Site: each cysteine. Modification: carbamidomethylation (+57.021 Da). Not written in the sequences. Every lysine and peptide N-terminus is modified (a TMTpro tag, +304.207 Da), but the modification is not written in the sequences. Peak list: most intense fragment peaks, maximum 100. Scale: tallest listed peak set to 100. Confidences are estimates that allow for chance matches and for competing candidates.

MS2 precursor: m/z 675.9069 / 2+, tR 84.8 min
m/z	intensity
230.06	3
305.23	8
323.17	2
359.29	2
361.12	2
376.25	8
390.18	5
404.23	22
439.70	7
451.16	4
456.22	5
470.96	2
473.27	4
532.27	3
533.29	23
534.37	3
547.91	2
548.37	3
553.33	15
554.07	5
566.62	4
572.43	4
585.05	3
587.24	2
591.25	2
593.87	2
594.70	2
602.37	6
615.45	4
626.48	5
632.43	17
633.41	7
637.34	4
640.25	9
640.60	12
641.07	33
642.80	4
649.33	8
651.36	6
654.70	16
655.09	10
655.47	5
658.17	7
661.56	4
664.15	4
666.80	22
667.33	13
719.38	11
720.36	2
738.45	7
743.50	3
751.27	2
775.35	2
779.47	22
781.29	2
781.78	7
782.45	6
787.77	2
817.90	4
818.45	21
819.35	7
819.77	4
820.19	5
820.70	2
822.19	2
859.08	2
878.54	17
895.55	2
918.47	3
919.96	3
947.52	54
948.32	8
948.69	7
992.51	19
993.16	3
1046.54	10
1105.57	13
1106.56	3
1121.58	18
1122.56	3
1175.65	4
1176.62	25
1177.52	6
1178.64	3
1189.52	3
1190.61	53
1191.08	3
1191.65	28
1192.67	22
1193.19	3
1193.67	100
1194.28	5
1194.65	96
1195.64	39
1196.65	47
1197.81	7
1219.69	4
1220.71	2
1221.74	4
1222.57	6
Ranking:
1. VEVFVNLAR (99%)
Formula: C56[13C]7H104N14[15N]2O16 | Theoretical neutral mass: 1349.7992 Da | Precursor error: +0.1 ppm | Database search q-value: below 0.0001 | Measured neutral mass: 1349.799 Da | Order not fixed by the main ion series: none
Ion assignments: 359.29 y3, 473.27 y4, 719.38 y6, 818.45 y7, 947.52 y8, 404.23 b1, 533.29 b2, 632.43 b3, 779.47 b4, 878.54 b5, 992.51 b6, 1105.57 b7, 1176.62 b8, 456.22 y4-NH3, 376.25 a1, 666.80 p-H2O^2, 534.37 b2 isotope, 633.41 b3 isotope, 720.36 y6 isotope, 819.35 y7 isotope, 1106.56 b7 isotope, 1177.52 b8 isotope

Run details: Sample source (organism): Streptomyces formicae. Experimental condition: material: whole-cell biomass; medium: SFM agar; time: 5 days growth. The protein sample was treated with trypsin for digestion. Instrument and fragmentation method: Orbitrap Eclipse, CID. Low-resolution MS/MS; allow 0.5 m/z on fragment masses.